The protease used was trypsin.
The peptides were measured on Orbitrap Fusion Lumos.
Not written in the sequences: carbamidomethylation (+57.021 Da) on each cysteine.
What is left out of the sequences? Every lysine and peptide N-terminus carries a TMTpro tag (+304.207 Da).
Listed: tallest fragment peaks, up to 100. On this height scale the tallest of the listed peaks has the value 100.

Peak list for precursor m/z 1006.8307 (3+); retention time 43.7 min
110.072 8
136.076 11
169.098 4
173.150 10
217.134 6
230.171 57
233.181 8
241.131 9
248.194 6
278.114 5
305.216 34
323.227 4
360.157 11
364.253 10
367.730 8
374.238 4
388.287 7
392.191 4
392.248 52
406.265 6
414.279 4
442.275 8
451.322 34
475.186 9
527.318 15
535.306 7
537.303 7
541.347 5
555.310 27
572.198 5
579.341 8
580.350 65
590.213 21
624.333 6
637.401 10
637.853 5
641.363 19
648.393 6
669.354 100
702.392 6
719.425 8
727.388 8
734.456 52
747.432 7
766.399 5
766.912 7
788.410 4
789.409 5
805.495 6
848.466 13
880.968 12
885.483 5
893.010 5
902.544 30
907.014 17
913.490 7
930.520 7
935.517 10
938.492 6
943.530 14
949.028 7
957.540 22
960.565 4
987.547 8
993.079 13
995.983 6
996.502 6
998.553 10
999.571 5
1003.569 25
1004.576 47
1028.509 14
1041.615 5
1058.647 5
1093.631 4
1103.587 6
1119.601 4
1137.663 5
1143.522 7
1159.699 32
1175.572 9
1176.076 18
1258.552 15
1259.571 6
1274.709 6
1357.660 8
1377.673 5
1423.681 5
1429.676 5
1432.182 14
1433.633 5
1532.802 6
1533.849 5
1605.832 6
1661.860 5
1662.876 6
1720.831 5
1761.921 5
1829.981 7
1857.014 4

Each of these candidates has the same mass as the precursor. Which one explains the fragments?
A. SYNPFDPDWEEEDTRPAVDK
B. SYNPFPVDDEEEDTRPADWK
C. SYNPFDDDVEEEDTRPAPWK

The answer is C. The counts of b and y ions that match are 9 for A, 8 for B and 27 for C.

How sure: firm, 99%
Annotated peaks:
451.322	y1
637.401	y2
734.456	y3
367.730	y3++
805.495	y4
902.544	y5
1058.647	y6
1159.699	y7
580.350	y7++
1274.709	y8
637.853	y8++
702.392	y9++
1532.802	y10
766.912	y10++
1661.860	y11
880.968	y12++
938.492	y13++
995.983	y14++
1175.572	y17++
392.248	b1
555.310	b2
669.354	b3
766.399	b4
913.490	b5
1028.509	b6
1143.522	b7
1258.552	b8
1041.615	y6-NH3
537.303	b2-H2O
364.253	a1
527.318	a2
641.363	a3
885.483	a5
169.098	int PA
278.114	int YN
360.157	int PFD
475.186	int PFDD
590.213	int PFDDD
136.076	imm. Y
305.216	cleaved tag
1176.076	y17++ 13C
1662.876	y11 13C